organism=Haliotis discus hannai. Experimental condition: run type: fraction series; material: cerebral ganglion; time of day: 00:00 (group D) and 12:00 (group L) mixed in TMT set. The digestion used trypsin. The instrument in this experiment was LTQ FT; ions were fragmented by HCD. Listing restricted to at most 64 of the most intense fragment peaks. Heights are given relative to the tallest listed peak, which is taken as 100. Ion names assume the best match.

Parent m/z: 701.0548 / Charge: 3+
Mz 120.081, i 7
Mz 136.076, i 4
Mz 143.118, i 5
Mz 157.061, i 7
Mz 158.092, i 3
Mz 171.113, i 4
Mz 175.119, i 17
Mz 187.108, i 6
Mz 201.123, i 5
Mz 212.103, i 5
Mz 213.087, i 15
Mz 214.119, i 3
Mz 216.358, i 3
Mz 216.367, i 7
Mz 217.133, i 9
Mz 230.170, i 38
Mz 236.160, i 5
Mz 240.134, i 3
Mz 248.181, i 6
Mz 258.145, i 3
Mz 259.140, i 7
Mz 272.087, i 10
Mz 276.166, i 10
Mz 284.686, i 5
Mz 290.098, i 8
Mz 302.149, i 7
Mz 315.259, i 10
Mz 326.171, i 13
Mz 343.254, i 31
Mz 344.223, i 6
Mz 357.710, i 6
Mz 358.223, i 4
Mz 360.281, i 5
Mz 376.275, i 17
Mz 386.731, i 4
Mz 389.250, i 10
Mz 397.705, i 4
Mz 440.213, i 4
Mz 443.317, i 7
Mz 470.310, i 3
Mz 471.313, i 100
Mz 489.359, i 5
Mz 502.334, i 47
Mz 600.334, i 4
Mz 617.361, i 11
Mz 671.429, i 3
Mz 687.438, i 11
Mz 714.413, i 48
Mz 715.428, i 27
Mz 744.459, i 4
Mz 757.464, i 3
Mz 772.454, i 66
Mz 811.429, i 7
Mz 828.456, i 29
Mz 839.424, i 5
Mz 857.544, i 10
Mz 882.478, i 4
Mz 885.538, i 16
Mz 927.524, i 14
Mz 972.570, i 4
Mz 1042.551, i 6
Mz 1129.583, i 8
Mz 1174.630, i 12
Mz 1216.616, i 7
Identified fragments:
- y1 +R, 175.119
- y2 +T, 276.166
- y3 +I, 389.250
- y4 +I, 502.334
- y5 +D, 617.361
- y6 +P, 714.413
- y6++, 357.710
- y7 +N, 828.456
- y8 +V, 927.524
- y9 +D, 1042.551
- y10 +S, 1129.583
- y11 +S, 1216.616
- b1 +[+229.1629]-L, 343.254
- b2 +Q, 471.313
- b4 +PF, 715.428
- b5 +G, 772.454
- b6 +L, 885.538
- b7 +S, 972.570
- b9 +SD, 1174.630
- y1-NH3, 158.092
- y2-NH3, 259.140
- y5-NH3, 600.334
- y7-NH3, 811.429
- a1, 315.259
- a2, 443.317
- a4, 687.438
- a5, 744.459
- a6, 857.544
- GL-CO internal, 143.118
- GL internal, 171.113
- LS internal, 201.123
- NP internal, 212.103
- PD internal, 213.087
- VN internal, 214.119
- GLS-H2O internal, 240.134
- GLS internal, 258.145
- SSD-H2O internal, 272.087
- SSD internal, 290.098
- PFG internal, 302.149
- PDI internal, 326.171
- NPDI internal, 440.213
- imm F, 120.081
- intact tag, 230.170
Rank 1: [+229.1629]-LQPFGLSSDVNPDIITR
How sure: confident
Formula: C91[13C]4H154N23[15N]O29 | Monoisotopic mass: 2100.1418 Da | Mass error: +0.4 ppm | Share of listed intensity explained: 85% | Bond coverage: 15 of 16